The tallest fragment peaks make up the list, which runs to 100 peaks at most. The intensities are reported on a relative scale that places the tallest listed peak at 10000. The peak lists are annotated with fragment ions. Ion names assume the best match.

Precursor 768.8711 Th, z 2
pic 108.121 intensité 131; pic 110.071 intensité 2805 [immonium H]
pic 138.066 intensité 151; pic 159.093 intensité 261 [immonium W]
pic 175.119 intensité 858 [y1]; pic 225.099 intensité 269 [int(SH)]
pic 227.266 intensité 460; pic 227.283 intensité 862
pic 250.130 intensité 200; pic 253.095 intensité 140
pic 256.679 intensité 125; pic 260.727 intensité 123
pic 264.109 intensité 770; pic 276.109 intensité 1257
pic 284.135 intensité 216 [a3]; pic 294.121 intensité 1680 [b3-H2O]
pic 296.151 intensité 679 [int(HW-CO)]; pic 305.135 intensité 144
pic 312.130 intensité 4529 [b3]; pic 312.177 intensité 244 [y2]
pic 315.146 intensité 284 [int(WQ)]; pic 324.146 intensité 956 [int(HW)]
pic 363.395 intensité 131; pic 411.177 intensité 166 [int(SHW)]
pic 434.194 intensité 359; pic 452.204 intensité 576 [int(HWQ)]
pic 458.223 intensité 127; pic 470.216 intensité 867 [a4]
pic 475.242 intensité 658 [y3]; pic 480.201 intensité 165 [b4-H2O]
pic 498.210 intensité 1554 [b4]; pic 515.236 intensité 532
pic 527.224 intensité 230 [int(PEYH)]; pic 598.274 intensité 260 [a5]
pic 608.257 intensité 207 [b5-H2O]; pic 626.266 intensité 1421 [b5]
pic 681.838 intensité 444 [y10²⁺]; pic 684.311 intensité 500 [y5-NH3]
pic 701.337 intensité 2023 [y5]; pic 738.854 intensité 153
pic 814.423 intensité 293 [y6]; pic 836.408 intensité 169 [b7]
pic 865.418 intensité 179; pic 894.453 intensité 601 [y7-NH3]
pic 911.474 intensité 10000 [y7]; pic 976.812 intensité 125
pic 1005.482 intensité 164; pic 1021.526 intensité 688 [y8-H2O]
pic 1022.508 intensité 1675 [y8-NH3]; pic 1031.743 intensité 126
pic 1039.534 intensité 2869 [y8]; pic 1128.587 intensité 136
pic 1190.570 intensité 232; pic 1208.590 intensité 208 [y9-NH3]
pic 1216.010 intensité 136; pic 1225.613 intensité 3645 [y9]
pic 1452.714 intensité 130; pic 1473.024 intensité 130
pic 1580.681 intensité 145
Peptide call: SSHWQPLPEYHR
Assignment confidence: 0.99
Mods: none
Formula: C70H97N21O19
Theoretical neutral mass: 1535.7270 Da
Intensity explained: 85%
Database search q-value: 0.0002
Observed mass: 1535.728 Da
Stretches of unproven order: P8-E9

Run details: Digestion: trypsin. Fragmentation used: HCD.